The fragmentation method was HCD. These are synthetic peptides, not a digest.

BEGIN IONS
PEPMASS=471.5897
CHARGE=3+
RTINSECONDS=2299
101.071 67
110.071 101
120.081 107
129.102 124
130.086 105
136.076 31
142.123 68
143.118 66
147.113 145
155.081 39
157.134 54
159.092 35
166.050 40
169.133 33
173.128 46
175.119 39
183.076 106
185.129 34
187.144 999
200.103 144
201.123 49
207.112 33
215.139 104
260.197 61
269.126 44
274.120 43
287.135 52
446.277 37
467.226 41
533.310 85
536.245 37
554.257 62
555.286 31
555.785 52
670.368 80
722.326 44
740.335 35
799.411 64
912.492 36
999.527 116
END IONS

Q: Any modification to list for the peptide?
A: No, none to report.

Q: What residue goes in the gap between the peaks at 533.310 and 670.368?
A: The spacing of 137.058 matches histidine (H), whose residue mass is 137.059.

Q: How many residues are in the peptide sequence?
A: Its length is 12 residues.

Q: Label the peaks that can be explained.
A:
ion	m/z
immonium Q	101.071
immonium H	110.071
y1-18	129.102
y1-17	130.086
y1	147.113
internal-IA-28	157.134
immonium W	159.092
internal-SL-28	173.128
internal-IA	185.129
a2	187.144
internal-AQ	200.103
internal-SL	201.123
b2	215.139
y2	260.197
internal-AQS-18	269.126
internal-SW	274.120
internal-AQS	287.135
y3	446.277
internal-SLEH	467.226
y4	533.310
y9-18^2	555.286
y9-17^2	555.785
y5	670.368
y6	799.411
y7	912.492
y8	999.527

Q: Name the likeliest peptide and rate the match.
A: TIAQSLEHSWIK (0.99)

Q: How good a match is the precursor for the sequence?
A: Referenced to the computed m/z of 471.5893, the error is +0.9 ppm.

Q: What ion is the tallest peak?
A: The signal at m/z 187.144 is annotated a2: the first 2 residues (TI), charge 1+, minus CO.

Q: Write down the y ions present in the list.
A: y1, y2, y3, y4, y5, y6, y7 and y8.